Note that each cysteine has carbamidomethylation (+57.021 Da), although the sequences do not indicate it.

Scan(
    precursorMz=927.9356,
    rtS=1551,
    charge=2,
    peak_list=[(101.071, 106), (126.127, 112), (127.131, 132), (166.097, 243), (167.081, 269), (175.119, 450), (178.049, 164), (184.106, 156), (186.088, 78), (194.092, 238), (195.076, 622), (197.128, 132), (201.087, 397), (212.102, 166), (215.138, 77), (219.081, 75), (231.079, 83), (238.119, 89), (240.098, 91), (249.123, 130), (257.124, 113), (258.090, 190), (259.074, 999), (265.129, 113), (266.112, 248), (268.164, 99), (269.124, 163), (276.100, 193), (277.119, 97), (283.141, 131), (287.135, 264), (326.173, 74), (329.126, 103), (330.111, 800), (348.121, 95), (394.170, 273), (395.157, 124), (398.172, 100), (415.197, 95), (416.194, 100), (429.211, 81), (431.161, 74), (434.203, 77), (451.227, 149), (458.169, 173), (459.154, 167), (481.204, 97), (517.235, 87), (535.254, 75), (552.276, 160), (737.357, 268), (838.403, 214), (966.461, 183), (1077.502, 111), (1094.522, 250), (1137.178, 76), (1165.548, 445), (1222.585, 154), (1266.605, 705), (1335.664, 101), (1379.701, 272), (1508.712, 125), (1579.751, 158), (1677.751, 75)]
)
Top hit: QM[Oxidation]AEITAQQTGQTFER - confident
Modified residues: oxidation on M2 | Chemical formula: C76H123N23O29S | Precursor mass error: -0.6 ppm | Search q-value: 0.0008 | From protein: ATP-dependent Clp protease proteolytic subunit (clpP, A0AA45R7P1) | Species: Actinosynnema pretiosum
Marked peaks:
101.071	a(1)
175.119	y(1)
186.088	int. GQ
197.128	int. IT-H2O
201.087	int. AE
212.102	b(2)-CH4SO
215.138	int. IT
219.081	int. M[Oxidation]A
249.123	int. TF
257.124	int. QQ
258.090	b(2)-H2O
259.074	b(2)-NH3
276.100	b(2)
277.119	int. FE
283.141	b(3)-CH4SO
287.135	y(2)-NH3
329.126	b(3)-H2O
330.111	b(3)-NH3
348.121	int. M[Oxidation]AE
429.211	int. TAQQ
434.203	y(3)-NH3
451.227	y(3)
458.169	b(4)-H2O
459.154	b(4)-NH3
535.254	y(4)-NH3
552.276	y(4)
737.357	y(6)
838.403	y(7)
966.461	y(8)
1077.502	y(9)-NH3
1094.522	y(9)
1165.548	y(10)
1266.605	y(11)
1379.701	y(12)
1579.751	y(14)

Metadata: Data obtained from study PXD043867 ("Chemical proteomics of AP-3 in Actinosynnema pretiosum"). The sample was obtained from Actinosynnema pretiosum. Sample details: strain: ATCC 31280; material: mycelium cell lysate; genotype: wild type; extract: photoaffinity probe pull-down, streptavidin enrichment; tmt mix: dead-YNE control probe (126) and QG-YNE AP-3 probe (127). The digestion used trypsin. The peptide ions were fragmented by HCD; the mass spectrometer was Orbitrap Fusion Lumos.